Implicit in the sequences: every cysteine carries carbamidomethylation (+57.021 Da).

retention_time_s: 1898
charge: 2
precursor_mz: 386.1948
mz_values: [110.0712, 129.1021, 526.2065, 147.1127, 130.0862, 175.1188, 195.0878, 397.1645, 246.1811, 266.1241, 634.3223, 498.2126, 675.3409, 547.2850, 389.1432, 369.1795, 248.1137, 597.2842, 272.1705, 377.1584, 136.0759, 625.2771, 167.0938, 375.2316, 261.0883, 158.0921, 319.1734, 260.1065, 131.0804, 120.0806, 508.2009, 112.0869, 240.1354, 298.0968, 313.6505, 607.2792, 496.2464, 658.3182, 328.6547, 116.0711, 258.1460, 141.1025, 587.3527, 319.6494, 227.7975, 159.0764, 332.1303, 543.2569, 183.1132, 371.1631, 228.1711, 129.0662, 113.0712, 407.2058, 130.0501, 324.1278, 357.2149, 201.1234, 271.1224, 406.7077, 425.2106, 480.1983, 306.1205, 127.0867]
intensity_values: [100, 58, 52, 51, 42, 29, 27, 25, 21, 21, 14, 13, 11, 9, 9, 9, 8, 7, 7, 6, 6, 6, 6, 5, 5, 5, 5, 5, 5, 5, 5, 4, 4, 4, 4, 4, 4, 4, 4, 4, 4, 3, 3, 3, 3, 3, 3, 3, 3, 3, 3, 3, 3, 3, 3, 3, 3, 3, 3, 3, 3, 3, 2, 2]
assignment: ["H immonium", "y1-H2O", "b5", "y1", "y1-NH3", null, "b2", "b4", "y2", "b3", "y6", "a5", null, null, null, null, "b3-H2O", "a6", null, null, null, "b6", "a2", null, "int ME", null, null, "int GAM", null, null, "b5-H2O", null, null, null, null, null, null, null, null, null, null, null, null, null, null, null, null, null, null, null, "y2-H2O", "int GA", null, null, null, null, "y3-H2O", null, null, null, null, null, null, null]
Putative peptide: HGAMEVK
ID confidence: very strong, 99%
Mods: none
Calculated monoisotopic mass: 770.3745 Da
Matched intensity: 69%
Backbone bonds with an ion: 6 of 6
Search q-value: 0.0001
From protein: DNA-directed RNA polymerase I subunit RPA34 (Polr1g, Q76KJ5)
Protein positions: 196-202
Species: Mus musculus
Stretches of unproven order: none

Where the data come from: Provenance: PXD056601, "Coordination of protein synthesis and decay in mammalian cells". Sampled organism(s): Mus musculus. The protease used was trypsin. Acquisition: HCD on Orbitrap Exploris 480.